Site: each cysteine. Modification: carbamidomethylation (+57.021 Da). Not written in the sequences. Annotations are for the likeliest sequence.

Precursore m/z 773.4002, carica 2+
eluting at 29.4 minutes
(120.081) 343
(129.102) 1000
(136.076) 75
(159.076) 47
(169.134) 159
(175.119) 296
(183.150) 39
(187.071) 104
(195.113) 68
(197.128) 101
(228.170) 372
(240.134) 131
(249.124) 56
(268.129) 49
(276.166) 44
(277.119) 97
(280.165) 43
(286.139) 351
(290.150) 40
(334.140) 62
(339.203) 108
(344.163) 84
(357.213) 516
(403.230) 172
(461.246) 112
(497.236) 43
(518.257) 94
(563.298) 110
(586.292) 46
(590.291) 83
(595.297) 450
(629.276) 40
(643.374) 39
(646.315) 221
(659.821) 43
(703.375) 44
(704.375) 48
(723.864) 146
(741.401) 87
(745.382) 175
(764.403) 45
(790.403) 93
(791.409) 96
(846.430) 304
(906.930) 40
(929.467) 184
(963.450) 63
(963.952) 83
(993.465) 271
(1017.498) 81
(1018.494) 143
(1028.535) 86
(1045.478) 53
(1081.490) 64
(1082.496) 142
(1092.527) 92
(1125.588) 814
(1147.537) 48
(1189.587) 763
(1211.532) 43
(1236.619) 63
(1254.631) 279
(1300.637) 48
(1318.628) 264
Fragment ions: 175.12 (y1 +R), 403.23 (y3 +LD), 518.26 (y4 +D), 646.32 (y5 +Q), 745.38 (y6 +V), 846.43 (y7 +T), 993.47 (y8 +M[+15.9949]), 497.24 (y8^2+), 1092.53 (y9 +V), 1189.59 (y10 +P), 595.30 (y10^2+), 1318.63 (y11 +E), 659.82 (y11^2+), 723.86 (y12^2+ +K), 228.17 (b2 +VK), 357.21 (b3 +E), 1028.54 (b9), 929.47 (y8-CH4SO), 1125.59 (y10-CH4SO), 563.30 (y10-CH4SO^2+), 586.29 (y10-H2O^2+), 1254.63 (y11-CH4SO), 339.20 (b3-H2O), 741.40 (prec-CH4SO^2+), 169.13 (PV-CO internal), 197.13 (PV internal), 344.16 (PVM[+15.9949] internal)
ID: VKEPVM[+15.9949]TVQDLDR [very strong]
Elemental formula: C65H112N18O23S; Calculated mass: 1544.7868 Da; Mass error: -0.6 ppm; Share of listed intensity explained: 61%; Bonds covered: 11 of 12; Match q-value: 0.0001; Measured neutral mass: 1544.786 Da; Stretches of unproven order: L11-D12
Another precursor seems to contribute: GEFESGM[+15.9949]SLEGQTR (2+), giving 187.07 (b2), 276.17 (y2), 334.14 (b3), 461.25 (y4), 590.29 (y5), 703.38 (y6), 790.40 (y7), 1081.49 (y10)

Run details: Experimental condition: organism: Metallosphaera javensis; material: whole cells; treatment: none (host monoculture). Proteolytic enzyme: trypsin. Measured on Orbitrap Exploris 480 (HCD).